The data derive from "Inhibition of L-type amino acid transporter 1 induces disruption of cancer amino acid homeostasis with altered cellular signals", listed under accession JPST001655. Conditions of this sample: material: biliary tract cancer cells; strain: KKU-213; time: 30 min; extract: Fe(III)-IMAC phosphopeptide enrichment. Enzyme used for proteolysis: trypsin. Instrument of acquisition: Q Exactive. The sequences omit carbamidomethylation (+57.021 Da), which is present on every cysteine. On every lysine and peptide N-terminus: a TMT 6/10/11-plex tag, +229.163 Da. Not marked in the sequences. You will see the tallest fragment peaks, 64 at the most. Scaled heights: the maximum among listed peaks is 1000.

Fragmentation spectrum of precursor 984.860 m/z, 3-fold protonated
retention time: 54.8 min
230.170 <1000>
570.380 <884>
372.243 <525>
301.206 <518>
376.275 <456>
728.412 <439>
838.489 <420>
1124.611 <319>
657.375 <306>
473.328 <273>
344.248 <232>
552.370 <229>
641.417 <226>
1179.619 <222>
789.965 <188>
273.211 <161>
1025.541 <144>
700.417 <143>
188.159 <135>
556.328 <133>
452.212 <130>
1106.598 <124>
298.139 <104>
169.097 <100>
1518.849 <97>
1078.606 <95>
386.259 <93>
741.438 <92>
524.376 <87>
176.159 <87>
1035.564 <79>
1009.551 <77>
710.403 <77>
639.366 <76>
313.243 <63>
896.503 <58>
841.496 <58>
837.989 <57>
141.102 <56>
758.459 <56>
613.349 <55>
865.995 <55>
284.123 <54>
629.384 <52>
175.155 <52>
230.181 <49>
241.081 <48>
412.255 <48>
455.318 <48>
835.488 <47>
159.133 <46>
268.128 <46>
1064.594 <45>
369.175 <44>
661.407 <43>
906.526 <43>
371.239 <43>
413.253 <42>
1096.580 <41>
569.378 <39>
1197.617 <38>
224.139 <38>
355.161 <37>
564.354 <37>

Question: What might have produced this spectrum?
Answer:
- AAPSTAPAEAT(ph)PPKPGEAEAPPK, 99%

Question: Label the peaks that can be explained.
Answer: 141.102 AP-CO internal, 169.097 AP internal, 230.170 tag ion, 273.211 a1+, 284.123 PGE internal, 298.139 PAE internal, 301.206 b1+, 344.248 a2+, 355.161 PGEA internal, 369.175 APAE internal, 372.243 b2+, 376.275 y1+, 455.318 y2-H2O+, 473.328 y2+, 552.370 y3-H2O+, 556.328 b4+, 570.380 y3+, 629.384 a5+, 639.366 b5-H2O+, 641.417 y4+, 657.375 b5+, 700.417 a6+, 710.403 b6-H2O+, 728.412 b6+, 741.438 y10++, 789.965 y11++, 835.488 PPKPGE internal, 838.489 y12++, 841.496 y6+, 865.995 b14-H3PO4++, 896.503 b8+, 1009.551 y8-H2O+, 1025.541 b9+, 1096.580 b10+, 1106.598 y9-H2O+, 1124.611 y9+, 1179.619 b11-H3PO4+

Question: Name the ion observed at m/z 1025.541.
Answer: The m/z 1025.541 peak is b9+, meaning the first 9 residues (AAPSTAPAE), charge 1+.

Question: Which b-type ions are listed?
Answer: b1, b2, b4, b5, b6, b8, b9 and b10.

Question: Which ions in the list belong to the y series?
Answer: y1, y2, y3, y4, y6, y9, y10, y11 and y12.